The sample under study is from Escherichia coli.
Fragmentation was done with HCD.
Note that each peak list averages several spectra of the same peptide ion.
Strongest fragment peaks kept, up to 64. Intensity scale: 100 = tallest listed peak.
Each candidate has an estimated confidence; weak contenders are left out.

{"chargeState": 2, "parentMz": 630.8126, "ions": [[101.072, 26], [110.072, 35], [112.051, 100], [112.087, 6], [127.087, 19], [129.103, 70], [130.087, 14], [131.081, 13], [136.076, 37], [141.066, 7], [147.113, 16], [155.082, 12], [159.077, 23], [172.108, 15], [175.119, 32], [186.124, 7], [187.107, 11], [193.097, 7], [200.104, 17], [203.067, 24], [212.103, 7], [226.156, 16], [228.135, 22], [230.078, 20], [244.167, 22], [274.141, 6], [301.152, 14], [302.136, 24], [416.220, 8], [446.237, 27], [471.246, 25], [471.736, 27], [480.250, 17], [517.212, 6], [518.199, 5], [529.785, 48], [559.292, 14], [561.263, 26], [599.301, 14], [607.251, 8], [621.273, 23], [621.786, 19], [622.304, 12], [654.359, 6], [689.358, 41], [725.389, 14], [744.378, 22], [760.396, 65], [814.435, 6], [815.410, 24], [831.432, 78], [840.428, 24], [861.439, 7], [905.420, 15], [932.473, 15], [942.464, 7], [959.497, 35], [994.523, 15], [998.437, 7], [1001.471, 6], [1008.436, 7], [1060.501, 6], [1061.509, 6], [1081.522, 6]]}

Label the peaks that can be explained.
y1 at 175.119, y4 at 446.237, y5 at 561.263, y6 at 689.358, y7 at 760.396, y8 at 831.432, y8^2 at 416.220, y9 at 959.497, y9^2 at 480.250, y10^2 at 529.785, b2 at 203.067, b3 at 302.136, y9-NH3 at 942.464, y9-H2O^2 at 471.246, y9-NH3^2 at 471.736, b10-NH3 at 998.437, a3 at 274.141, precursor-NH3^2 at 622.304, int QA-CO at 172.108, int QA at 200.104, int VQ at 228.135, Imm-Q at 101.072, Imm-R-NH3 at 112.087

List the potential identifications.
1. SDVQAAKDD(me)AAR: very likely

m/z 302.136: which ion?
m/z 302.136 is b3: the first 3 residues (SDV), charge 1+.

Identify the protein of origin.
Major outer membrane lipoprotein Lpp (lpp, P69776), residues 53 to 64.

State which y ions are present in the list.
y1, y4, y5, y6, y7, y8, y9 and y10.

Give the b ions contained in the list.
b2 and b3.